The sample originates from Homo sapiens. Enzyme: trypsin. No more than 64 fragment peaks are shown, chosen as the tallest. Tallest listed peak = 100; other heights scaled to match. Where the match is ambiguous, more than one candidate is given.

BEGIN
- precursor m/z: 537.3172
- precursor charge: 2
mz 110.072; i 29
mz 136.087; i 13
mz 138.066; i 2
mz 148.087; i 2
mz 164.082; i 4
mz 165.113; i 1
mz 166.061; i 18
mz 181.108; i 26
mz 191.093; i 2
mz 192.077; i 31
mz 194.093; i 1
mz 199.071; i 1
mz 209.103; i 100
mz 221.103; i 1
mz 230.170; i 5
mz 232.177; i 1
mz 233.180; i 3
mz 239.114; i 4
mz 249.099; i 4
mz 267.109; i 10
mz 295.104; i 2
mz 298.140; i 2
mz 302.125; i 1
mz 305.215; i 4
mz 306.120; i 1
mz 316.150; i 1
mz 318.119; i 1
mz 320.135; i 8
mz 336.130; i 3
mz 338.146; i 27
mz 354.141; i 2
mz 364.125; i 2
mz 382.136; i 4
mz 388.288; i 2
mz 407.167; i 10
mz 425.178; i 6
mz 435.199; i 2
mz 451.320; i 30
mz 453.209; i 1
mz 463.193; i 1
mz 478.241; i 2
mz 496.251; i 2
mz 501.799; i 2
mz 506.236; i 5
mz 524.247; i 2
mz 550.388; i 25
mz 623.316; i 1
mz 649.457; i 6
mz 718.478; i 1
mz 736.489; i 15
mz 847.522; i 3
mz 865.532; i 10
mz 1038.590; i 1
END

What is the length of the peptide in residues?
Peptide length = 7 residues.

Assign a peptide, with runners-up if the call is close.
AHESVVK(+304.21)
Confidence: high, 99%

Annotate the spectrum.
209.10 -> b2, 451.32 -> y1, 110.07 -> imm(H), 338.15 -> b3, 181.11 -> a2, 550.39 -> y2, 736.49 -> y4, 267.11 -> HE internal, 407.17 -> b4-H2O, 865.53 -> y5, 320.14 -> b3-H2O, 649.46 -> y3, 425.18 -> b4, 506.24 -> b5-H2O, 239.11 -> HE-CO internal, 305.22 -> intact tag, 249.10 -> HE-H2O internal, 847.52 -> y5-H2O, 336.13 -> HES-H2O internal, 354.14 -> HES internal, 298.14 -> ESV-H2O internal, 501.80 -> y6++, 191.09 -> b2-H2O, 496.25 -> a5, 524.25 -> b5, 623.32 -> b6, 718.48 -> y4-H2O, 453.21 -> HESV internal, 316.15 -> ESV internal

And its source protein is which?
Cytochrome c oxidase subunit 4 isoform 1, mitochondrial (COX4I1, P13073), residues 23 to 29.

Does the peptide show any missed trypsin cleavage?
None.